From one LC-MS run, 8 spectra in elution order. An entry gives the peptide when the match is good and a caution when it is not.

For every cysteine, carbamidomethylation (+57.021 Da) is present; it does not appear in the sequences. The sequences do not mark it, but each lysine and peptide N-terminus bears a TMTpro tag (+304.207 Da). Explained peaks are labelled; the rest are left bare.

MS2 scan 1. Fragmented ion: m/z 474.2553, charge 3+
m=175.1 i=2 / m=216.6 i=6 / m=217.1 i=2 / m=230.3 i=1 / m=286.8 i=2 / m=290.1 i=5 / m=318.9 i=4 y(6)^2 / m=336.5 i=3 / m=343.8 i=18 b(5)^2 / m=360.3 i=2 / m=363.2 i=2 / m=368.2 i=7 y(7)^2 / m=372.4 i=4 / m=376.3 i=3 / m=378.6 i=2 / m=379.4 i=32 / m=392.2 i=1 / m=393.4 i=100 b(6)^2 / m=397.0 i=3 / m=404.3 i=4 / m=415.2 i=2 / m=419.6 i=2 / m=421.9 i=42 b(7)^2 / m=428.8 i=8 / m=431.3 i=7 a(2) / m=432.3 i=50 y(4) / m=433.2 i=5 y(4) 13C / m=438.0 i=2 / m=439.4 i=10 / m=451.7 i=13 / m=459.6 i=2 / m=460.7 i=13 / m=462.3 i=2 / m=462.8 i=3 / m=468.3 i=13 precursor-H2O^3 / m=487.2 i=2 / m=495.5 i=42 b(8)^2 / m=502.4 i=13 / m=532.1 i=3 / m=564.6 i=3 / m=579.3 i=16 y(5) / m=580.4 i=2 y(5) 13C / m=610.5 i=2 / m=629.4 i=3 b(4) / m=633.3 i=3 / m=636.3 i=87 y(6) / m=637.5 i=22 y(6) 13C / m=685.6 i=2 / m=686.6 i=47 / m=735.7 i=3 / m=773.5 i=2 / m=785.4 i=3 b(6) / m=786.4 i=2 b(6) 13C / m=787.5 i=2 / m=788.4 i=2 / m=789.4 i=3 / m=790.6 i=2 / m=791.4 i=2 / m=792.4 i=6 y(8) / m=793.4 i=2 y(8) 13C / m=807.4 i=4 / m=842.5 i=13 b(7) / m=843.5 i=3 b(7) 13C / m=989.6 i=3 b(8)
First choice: GPP[+15.9949]GGVGFP[+15.9949]GSR (0.70); alternatively anything else (0.30)

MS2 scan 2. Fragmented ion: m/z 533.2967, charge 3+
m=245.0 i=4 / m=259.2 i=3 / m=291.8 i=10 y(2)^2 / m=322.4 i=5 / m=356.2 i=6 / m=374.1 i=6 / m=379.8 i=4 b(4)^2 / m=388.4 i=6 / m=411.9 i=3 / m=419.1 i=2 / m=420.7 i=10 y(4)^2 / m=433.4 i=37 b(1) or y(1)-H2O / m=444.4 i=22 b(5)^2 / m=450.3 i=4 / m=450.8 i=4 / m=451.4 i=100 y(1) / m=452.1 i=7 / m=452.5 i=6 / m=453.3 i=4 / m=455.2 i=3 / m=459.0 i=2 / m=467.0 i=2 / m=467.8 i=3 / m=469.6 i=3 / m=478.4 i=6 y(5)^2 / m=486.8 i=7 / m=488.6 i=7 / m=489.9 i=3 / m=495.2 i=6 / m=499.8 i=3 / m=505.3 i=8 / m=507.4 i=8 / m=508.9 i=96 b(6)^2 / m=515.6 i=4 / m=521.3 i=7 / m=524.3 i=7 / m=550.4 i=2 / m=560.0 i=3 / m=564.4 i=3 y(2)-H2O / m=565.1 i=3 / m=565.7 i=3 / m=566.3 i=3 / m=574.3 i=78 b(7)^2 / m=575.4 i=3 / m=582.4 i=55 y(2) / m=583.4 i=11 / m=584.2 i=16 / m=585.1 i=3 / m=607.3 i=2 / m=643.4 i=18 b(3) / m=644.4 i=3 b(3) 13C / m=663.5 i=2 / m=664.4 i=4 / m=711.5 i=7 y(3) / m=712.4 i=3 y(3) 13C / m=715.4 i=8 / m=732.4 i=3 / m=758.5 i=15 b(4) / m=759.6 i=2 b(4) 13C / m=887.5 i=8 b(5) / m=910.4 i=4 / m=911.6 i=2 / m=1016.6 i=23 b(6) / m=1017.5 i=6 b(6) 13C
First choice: QPLDEEMK (0.99)

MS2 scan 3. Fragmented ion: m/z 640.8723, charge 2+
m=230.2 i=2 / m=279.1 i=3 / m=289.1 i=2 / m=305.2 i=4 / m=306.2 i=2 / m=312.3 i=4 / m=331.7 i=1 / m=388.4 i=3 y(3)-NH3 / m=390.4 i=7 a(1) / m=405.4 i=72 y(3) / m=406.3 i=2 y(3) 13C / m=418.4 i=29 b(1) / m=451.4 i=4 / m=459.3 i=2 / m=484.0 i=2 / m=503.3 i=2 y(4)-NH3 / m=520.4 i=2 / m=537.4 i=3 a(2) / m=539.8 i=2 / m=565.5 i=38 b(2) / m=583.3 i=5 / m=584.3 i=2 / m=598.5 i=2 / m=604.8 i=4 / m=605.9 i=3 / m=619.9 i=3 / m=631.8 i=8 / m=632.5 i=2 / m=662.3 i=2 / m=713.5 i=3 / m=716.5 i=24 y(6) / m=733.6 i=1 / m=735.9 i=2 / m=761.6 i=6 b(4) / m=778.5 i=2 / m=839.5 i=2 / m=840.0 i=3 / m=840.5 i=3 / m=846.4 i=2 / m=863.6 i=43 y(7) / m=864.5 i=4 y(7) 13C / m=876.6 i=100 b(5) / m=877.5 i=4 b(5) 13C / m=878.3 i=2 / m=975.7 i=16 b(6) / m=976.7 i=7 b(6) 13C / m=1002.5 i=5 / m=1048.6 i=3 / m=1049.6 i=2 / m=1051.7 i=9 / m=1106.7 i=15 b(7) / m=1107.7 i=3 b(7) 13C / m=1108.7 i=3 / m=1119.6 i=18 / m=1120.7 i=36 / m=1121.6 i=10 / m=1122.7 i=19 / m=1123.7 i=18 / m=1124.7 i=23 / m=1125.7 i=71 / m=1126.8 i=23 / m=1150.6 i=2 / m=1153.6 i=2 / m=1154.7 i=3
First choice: LFPVDVMR (0.99)

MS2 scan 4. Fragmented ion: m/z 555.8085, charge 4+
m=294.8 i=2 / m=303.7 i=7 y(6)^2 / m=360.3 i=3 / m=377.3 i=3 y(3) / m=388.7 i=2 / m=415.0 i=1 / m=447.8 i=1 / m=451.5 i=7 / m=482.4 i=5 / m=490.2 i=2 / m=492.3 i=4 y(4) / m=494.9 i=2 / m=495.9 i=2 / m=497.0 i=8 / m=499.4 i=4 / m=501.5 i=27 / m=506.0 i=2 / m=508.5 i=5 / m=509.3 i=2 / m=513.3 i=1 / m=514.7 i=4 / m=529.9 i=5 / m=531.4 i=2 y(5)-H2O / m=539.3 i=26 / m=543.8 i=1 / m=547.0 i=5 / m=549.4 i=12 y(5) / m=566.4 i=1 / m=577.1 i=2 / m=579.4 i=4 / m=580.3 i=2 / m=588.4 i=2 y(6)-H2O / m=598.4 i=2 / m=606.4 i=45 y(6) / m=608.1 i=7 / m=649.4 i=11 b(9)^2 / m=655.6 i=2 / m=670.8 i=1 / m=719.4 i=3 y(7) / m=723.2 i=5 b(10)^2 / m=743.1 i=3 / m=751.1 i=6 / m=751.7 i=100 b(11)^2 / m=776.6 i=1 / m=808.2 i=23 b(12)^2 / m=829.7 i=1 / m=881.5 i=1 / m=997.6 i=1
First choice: LFSPLHALNFGIGGDTTR (0.90)

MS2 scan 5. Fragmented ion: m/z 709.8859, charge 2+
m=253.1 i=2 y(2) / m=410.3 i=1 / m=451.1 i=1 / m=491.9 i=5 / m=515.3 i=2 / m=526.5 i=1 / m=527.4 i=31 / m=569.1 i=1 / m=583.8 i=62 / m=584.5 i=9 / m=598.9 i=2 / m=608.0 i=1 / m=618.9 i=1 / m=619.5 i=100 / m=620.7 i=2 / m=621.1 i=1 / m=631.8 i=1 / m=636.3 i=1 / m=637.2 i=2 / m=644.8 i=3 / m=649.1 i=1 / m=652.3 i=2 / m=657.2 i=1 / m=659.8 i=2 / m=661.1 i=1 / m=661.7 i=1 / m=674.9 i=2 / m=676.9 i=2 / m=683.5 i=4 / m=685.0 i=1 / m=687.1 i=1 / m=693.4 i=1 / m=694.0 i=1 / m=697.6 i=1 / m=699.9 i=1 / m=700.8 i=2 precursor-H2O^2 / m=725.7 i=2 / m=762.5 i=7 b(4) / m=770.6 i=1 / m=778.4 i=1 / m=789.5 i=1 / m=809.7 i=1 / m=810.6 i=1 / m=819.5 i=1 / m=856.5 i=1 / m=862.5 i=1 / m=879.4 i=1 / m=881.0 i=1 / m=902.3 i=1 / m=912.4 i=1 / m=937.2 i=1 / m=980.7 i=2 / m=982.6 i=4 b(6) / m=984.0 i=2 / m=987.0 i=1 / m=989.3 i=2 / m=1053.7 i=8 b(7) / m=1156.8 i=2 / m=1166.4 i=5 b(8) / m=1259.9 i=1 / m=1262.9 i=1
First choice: ASWIGYAIAY (0.90)

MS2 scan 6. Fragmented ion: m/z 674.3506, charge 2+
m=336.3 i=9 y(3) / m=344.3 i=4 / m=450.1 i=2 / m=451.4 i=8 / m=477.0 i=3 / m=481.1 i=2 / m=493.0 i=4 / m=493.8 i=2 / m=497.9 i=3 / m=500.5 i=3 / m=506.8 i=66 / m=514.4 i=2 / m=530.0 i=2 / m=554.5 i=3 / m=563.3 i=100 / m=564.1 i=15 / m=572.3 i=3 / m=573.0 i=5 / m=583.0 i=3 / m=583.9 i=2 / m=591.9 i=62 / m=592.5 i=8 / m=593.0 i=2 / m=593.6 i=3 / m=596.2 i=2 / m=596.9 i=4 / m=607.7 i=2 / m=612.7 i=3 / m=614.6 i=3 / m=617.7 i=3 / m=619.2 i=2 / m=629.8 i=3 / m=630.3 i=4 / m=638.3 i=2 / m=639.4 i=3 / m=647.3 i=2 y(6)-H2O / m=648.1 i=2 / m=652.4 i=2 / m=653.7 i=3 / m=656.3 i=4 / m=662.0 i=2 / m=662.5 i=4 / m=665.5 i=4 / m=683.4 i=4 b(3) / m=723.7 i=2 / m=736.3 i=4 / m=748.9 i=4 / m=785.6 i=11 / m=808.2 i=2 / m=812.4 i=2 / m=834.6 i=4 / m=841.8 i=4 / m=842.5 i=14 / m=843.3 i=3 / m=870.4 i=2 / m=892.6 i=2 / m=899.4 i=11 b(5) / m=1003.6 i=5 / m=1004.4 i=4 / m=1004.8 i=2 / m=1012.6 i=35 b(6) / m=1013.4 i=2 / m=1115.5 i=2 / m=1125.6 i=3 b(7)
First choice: CFASEIIGF (0.75); alternatively anything else (0.25)

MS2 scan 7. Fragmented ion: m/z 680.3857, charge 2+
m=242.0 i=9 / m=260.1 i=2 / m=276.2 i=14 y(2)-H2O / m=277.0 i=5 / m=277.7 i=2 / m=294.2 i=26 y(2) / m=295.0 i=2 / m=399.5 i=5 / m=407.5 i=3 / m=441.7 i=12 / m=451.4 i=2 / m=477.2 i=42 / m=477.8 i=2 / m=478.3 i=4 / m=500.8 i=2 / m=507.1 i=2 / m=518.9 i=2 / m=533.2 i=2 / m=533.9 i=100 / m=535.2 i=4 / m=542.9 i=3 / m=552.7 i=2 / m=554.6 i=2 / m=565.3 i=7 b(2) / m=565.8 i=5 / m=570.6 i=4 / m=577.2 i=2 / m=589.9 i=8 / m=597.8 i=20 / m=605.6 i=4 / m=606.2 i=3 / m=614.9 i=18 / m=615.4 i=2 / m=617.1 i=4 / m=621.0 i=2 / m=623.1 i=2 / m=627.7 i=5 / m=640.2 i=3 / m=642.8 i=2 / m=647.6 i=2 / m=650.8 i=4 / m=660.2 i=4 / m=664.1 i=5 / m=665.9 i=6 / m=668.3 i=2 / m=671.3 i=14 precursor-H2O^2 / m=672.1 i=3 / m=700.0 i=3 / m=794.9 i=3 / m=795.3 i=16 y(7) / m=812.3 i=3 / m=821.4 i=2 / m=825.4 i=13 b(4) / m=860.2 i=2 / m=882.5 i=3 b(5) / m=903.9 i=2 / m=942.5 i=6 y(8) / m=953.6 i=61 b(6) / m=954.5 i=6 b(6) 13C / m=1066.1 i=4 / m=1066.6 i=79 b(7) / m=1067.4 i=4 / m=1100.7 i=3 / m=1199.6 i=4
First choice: IFPYGAIQF (0.99)

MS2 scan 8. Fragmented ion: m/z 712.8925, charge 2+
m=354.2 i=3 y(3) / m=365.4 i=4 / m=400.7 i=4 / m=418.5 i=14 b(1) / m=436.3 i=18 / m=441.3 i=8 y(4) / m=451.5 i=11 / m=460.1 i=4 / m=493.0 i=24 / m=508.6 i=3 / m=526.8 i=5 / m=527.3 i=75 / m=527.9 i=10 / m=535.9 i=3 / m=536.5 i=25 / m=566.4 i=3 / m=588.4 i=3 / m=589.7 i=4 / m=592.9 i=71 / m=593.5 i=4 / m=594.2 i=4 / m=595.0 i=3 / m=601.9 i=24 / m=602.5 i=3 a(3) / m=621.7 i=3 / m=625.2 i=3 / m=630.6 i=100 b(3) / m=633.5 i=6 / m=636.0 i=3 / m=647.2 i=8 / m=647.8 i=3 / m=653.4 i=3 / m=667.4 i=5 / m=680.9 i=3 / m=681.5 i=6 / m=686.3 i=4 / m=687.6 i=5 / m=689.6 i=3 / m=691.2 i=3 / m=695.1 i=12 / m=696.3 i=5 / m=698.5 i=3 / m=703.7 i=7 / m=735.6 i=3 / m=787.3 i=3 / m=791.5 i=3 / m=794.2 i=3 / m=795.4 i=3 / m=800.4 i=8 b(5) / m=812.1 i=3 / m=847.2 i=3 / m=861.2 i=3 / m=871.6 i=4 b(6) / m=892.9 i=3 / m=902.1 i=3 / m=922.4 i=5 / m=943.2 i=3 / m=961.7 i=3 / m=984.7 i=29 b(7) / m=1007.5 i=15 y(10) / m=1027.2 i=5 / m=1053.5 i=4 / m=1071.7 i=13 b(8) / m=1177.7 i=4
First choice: IPDVAALSMGF (0.99)

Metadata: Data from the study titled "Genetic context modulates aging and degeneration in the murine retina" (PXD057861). The sample comes from Mus musculus. Recorded for this sample: material: retina; mixed conditions: nine mouse strains at 4, 12 and 18 months, both sexes, plus pooled carrier channel. The digesting enzyme was trypsin. Acquisition: CID on Orbitrap Eclipse. Low-resolution MS/MS; allow 0.5 m/z on fragment masses.